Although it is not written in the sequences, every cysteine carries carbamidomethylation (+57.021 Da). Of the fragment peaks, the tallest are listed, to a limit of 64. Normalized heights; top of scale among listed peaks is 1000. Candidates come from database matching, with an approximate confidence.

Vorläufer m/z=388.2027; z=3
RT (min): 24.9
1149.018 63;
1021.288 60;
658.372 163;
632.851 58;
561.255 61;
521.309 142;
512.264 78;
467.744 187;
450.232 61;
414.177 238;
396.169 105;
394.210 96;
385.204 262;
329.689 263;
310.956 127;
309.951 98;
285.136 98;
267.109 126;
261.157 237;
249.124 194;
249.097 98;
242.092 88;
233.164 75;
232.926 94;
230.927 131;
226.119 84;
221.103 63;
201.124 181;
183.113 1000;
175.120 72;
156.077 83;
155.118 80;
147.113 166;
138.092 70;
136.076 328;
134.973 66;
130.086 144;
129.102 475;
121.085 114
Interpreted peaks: 147.11 y1+ +K, 261.16 y2+ +N, 521.31 y4+ +FI, 658.37 y5+ +H, 329.69 y5++, 394.21 y6++ +E, 467.74 y7++ +F, 129.10 y1-H2O+, 130.09 y1-NH3+, 385.20 y6-H2O++, 201.12 a2+, 396.17 int(FEH-H2O), 414.18 int(FEH), 512.26 int(HFIN)
Proposed sequence: EVFEHFINK
Conf.: secure, 99%
PTMs: none
Chemical formula: C55H79N13O15
Monoisotopic mass: 1161.5819 Da
Matched intensity: 45%
Bonds covered: 6 of 8
Order not fixed by the main ion series: E1-V2, F6-I7

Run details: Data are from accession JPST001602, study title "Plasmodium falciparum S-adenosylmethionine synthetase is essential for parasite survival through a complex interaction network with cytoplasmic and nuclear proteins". Sample conditions: organism: Plasmodium falciparum; strain: NF54; extract: streptavidin pull-down of biotinylated proteins; method: nanoLC-MS/MS Orbitrap Exploris 480 DDA positive mode. The proteins underwent trypsin digestion. MS/MS fragmentation: HCD.